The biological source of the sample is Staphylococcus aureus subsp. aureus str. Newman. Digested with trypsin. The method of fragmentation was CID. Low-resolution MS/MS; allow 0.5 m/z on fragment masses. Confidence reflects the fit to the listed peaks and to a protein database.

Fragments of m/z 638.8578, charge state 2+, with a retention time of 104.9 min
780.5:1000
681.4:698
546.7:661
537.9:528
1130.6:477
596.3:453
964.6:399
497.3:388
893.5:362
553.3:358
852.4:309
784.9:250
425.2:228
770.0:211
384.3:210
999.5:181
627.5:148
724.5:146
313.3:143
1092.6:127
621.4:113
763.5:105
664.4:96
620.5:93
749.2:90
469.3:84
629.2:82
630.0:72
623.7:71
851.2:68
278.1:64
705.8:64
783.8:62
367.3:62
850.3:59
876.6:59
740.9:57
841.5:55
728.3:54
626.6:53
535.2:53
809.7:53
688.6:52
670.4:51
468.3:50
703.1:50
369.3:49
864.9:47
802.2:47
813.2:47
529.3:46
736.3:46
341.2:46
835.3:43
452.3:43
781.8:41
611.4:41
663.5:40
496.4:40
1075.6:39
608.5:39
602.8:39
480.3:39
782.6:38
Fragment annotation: 278.1: y2 +MK; 425.2: y3 +F; 553.3: y4 +Q; 681.4: y5 +Q; 341.2: y5++; 780.5: y6 +V; 893.5: y7 +L; 964.6: y8 +A; 1092.6: y9 +Q; 546.7: y9++; 313.3: b3 +AIQ; 384.3: b4 +A; 497.3: b5 +L; 596.3: b6 +V; 724.5: b7 +Q; 852.4: b8 +Q; 999.5: b9 +F; 1130.6: b10 +M; 535.2: y4-H2O; 664.4: y5-NH3; 876.6: y7-NH3; 1075.6: y9-NH3; 367.3: b4-NH3; 480.3: b5-NH3
Match: AIQALVQQFMK
Reliability: confident, 99%
PTMs: none
Chemical formula: C58H97N15O15S
Calculated mass: 1275.7009 Da
Mass error: +0.1 ppm
Matched intensity: 67%
Cleavages seen: 9 of 10
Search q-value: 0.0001
From protein: DEAD-box ATP-dependent RNA helicase CshA (cshA, Q99SH6)
Protein's organism: Staphylococcus aureus
Precursor neutral mass: 1275.701 Da
Residues the ladder does not order: A1-I2